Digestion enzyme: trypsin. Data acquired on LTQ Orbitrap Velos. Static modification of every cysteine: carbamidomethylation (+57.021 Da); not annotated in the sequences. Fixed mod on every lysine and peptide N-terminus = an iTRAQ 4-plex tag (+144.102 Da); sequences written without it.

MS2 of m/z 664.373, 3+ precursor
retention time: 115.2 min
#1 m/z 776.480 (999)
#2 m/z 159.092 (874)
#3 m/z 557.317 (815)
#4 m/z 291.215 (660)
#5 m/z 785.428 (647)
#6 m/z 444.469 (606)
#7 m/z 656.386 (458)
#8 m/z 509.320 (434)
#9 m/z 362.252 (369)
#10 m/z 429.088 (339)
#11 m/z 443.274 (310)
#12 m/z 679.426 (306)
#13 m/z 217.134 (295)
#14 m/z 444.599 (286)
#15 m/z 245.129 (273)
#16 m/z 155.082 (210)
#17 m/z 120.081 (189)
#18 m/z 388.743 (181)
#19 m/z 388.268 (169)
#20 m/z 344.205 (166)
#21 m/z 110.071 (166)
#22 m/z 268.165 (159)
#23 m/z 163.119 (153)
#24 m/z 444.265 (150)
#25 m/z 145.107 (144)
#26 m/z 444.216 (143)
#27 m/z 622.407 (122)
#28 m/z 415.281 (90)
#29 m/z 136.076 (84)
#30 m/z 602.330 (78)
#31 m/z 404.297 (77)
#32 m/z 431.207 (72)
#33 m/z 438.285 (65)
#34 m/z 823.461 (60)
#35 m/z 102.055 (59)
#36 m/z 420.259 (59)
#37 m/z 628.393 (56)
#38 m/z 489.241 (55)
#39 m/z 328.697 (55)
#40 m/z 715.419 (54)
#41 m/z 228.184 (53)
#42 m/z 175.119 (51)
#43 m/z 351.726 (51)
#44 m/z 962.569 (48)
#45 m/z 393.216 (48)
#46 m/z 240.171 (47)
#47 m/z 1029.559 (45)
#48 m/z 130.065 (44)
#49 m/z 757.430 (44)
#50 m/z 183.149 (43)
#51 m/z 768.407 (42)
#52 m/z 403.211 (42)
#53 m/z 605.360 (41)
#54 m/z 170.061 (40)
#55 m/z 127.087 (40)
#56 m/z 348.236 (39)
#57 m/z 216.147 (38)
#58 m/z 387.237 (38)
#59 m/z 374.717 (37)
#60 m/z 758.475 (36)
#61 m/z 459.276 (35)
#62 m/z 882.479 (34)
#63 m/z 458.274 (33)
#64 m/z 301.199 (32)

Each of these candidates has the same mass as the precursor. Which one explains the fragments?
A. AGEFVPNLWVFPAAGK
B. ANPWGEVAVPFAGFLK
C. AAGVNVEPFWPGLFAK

Candidate C: AAGVNVEPFWPGLFAK.

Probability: 99%
Fragment matches:
m/z 776.480: y6
m/z 159.092: immonium W
m/z 557.317: b5
m/z 291.215: y1
m/z 785.428: b7
m/z 656.386: b6
m/z 509.320: y3
m/z 362.252: y2
m/z 443.274: b4
m/z 679.426: y5
m/z 217.134: int. PF-CO
m/z 245.129: int. PF
m/z 155.082: int. PG
m/z 120.081: immonium F
m/z 388.743: y6 2+
m/z 344.205: b3
m/z 268.165: int. PGL
m/z 622.407: y4
m/z 415.281: a4
m/z 431.207: int. PFW
m/z 102.055: immonium E
m/z 628.393: a6
m/z 757.430: a7
m/z 768.407: b7-NH3
m/z 127.087: int. PG-CO
m/z 216.147: b1
m/z 882.479: b8